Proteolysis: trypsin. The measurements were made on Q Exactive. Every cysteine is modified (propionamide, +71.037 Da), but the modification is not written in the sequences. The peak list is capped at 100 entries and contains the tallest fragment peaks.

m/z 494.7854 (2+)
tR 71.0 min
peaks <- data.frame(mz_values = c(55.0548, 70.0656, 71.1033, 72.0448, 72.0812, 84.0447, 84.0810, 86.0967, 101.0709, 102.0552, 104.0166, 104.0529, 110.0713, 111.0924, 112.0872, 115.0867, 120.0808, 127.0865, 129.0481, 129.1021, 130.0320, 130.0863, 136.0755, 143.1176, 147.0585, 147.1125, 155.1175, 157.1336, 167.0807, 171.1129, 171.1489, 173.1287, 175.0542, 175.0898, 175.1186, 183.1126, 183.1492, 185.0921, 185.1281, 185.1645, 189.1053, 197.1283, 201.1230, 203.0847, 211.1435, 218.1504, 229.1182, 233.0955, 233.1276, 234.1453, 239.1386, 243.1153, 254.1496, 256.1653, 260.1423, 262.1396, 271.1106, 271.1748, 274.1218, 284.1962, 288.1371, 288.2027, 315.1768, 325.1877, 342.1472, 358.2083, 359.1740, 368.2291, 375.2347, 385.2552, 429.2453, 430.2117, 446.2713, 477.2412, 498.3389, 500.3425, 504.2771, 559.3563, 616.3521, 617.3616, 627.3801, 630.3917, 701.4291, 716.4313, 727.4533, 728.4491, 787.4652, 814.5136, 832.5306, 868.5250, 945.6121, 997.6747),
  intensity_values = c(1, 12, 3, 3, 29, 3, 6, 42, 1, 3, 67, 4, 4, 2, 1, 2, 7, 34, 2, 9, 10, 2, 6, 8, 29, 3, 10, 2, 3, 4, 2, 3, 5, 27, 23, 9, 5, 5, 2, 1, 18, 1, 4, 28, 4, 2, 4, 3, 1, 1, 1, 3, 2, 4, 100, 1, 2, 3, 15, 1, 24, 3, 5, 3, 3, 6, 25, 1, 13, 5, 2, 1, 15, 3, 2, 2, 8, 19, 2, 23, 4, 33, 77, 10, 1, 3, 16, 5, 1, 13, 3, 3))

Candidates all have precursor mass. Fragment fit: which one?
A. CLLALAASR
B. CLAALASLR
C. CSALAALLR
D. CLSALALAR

Which one? B, CLAALASLR. Tally of matched b and y ions: 4 for A, 11 for B, 3 for C and 4 for D.

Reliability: very strong, 99%
Peaks accounted for: immonium L/I (86.0967), immonium R-NH3 (112.0872), a1 (147.0585), int(LA-CO) (157.1336), int(SL-CO) (173.1287), y1 (175.1186), int(SL-H2O) (183.1126), int(LA) (185.1281), int(SL) (201.1230), int(LAA) (256.1653), a2 (260.1423), y2-NH3 (271.1748), b2 (288.1371), y2 (288.2027), y3-NH3 (358.2083), b3 (359.1740), y3 (375.2347), y4-NH3 (429.2453), b4 (430.2117), y4 (446.2713), y5 (559.3563), y6 (630.3917), y7 (701.4291), y8 (814.5136)
Probably co-isolated: AMAVLESLR/2 at m/z 495.27, with b2 (203.0847), b3 (274.1218), y4 (504.2771), y5 (617.3616), y6 (716.4313), y7 (787.4652)